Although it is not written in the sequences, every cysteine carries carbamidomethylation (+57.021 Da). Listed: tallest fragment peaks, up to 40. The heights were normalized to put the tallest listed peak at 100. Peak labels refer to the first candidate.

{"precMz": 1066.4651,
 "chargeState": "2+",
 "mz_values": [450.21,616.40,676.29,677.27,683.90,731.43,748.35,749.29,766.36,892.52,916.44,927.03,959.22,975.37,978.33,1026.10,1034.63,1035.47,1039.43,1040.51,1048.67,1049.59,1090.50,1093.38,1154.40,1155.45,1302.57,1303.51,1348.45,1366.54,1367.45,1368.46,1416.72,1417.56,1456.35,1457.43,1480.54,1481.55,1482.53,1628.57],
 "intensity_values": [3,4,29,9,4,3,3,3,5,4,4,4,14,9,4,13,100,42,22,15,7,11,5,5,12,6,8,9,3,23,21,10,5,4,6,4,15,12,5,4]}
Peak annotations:
y3	450.21
y5	676.29
y7	892.52
y8	1039.43
y9	1154.40
y11	1366.54
y11++	683.90
y12	1480.54
y16++	959.22
b7	766.36
b9	978.33
b10	1093.38
b13	1456.35
y11-H2O	1348.45
b7-H2O	748.35
b7-NH3	749.29
y5 isotope	677.27
y8 isotope	1040.51
y9 isotope	1155.45
y11 isotope	1367.45
b13 isotope	1457.43
y12 isotope	1481.55
Putative peptide: SQSTTFNPDDM(ox)SEPEFKR
Reliability: good
Precursor error: -0.4 ppm | Explained intensity: 48% | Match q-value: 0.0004 | Source protein: Liprin-beta-1 (PPFIBP1, Q86W92) | Location: 599-616 | Species: Homo sapiens | Precursor neutral mass: 2130.916 Da

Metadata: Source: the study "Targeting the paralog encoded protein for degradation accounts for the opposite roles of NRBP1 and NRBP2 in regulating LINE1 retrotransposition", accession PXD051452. Source organism: Homo sapiens. Sample details: strain: MCF-7; material: cells; extract: immunoprecipitate, in-gel trypsin digest. Proteins were proteolysed with trypsin. Fragments were measured at unit resolution, so match them within 0.5 m/z.